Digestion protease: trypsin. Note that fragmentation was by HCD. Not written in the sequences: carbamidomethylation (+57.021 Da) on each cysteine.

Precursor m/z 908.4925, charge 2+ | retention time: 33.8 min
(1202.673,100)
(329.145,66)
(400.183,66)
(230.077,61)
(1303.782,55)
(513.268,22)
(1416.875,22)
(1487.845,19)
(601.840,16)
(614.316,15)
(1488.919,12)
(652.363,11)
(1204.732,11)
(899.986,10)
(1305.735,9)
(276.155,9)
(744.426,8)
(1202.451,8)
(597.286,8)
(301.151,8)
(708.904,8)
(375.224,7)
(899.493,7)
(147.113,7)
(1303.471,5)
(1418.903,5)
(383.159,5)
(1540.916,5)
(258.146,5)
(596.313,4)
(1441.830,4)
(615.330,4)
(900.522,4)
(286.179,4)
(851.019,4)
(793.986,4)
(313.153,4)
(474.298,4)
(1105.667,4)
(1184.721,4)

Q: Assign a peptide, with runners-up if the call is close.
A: DNVALTPSSTSRIVVEK - 0.99

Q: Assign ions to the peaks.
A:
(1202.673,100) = y11
(329.145,66) = b3
(400.183,66) = b4
(230.077,61) = b2
(1303.782,55) = ?
(513.268,22) = b5
(1416.875,22) = ?
(1487.845,19) = y14
(601.840,16) = y11^2
(614.316,15) = b6
(1488.919,12) = ?
(652.363,11) = y12^2
(1204.732,11) = ?
(899.986,10) = precursor-NH3^2
(1305.735,9) = ?
(276.155,9) = y2
(744.426,8) = y14^2
(1202.451,8) = ?
(597.286,8) = b6-NH3
(301.151,8) = a3
(708.904,8) = y13^2
(375.224,7) = y3
(899.493,7) = precursor-H2O^2
(147.113,7) = y1
(1303.471,5) = ?
(1418.903,5) = ?
(383.159,5) = b4-NH3
(1540.916,5) = ?
(258.146,5) = y2-H2O
(596.313,4) = ?
(1441.830,4) = ?
(615.330,4) = ?
(900.522,4) = ?
(286.179,4) = ?
(851.019,4) = ?
(793.986,4) = ?
(313.153,4) = ?
(474.298,4) = y4
(1105.667,4) = ?
(1184.721,4) = ?